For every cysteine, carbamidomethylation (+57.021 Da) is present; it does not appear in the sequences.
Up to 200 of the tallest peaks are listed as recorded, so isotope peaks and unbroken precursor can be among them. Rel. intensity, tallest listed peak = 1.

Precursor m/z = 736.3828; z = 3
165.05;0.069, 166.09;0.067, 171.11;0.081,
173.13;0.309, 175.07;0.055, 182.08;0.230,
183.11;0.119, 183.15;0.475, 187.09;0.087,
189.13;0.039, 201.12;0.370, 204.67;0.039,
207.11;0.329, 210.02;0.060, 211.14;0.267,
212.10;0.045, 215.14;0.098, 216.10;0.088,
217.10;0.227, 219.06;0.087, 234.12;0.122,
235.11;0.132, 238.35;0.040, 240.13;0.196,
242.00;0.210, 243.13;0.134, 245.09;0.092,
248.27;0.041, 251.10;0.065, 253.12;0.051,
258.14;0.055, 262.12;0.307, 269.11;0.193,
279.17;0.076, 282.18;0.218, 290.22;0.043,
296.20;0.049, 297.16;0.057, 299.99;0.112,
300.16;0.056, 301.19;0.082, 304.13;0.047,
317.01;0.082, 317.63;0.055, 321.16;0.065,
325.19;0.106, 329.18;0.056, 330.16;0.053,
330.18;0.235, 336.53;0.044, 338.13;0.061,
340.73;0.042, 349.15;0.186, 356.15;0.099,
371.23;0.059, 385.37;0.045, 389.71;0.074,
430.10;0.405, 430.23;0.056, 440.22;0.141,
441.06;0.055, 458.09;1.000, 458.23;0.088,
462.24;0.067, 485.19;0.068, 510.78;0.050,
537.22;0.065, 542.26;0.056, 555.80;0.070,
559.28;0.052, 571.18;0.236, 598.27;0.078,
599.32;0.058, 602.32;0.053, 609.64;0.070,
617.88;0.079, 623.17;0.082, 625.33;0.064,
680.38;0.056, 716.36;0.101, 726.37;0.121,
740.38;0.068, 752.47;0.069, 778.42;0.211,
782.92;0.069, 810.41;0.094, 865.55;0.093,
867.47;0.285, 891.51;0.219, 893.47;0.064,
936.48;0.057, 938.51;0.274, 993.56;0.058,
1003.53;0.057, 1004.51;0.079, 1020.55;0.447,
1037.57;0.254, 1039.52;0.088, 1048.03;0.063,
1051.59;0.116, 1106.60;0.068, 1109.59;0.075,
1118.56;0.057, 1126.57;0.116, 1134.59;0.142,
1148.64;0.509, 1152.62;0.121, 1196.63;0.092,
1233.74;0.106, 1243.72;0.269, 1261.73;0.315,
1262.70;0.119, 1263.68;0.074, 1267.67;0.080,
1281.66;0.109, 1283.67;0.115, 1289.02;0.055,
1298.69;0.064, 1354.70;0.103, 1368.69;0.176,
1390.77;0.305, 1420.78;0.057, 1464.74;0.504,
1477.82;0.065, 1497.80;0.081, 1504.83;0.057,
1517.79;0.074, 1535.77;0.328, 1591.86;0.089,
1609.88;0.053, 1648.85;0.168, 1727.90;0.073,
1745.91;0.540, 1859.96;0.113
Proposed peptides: {"ISFNPIAPRNEIEKIESSY": "98%"}
Monoisotopic mass: 2206.1270 Da
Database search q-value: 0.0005
Measured neutral mass: 2206.127 Da
Peptide ends: one end was not made by the enzyme
Annotation:
ion	m/z
y(15)	1745.91
y(12)	1464.74
b(2)	201.12
y(13)	1535.77
a(2)	173.13
b(3)-H2O	330.18
y(1)	182.08
internal PIA	282.18
y(2)	269.11
internal SFN	349.15
y(14)	1648.85
y(6)	726.37
b(2)-H2O	183.11
y(16)	1859.96
internal NPI	325.19
y(3)	356.15
b(14)-H2O	1591.86
y(5)	598.27
y(15)-H2O	1727.90
b(10)++	555.80
y(4)	485.19
b(4)	462.24
y(2)-H2O	251.10
y(3)-H2O	338.13
internal IEK	371.23
b(5)-NH3	542.26
b(14)	1609.88
b(5)	559.28

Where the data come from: The sample originates from Caenorhabditis elegans. Conditions of this sample: strain: syp-4::ha(ie29); gfp::cosa-1(meIs8); genotype: HA-tagged SYP-4, GFP-tagged COSA-1; material: meiotic nuclei from germline; time: young adult (48 hours after L1); medium: peptone-enriched nematode growth medium with E. coli OP50; treatment: bait: anti-HA antibody (SYP-4::HA); extract: anti-HA immunoprecipitation, in-gel digestion. The proteins had been digested by chymotrypsin.